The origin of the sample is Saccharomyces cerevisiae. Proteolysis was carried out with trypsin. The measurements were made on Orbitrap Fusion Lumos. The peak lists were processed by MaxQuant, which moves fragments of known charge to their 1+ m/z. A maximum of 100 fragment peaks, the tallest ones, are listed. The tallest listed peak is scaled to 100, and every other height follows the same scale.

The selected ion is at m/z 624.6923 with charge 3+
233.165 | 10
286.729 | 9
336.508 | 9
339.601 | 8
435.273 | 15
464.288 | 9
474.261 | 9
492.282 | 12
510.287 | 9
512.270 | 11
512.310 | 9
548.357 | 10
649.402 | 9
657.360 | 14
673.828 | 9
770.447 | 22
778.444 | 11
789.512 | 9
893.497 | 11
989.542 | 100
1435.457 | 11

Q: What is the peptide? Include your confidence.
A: EPIGIFILPNETLFIR
Estimated confidence: confident

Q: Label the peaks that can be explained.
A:
  435.273 y3
  492.282 b5-H2O
  510.287 b5
  548.357 y4
  649.402 y5
  657.360 b6
  770.447 b7
  778.444 y6
  989.542 y8

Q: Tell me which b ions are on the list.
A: b5, b6 and b7.

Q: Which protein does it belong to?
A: Translation initiation factor eIF2B subunit gamma (GCD1, P09032), residues 379 to 394.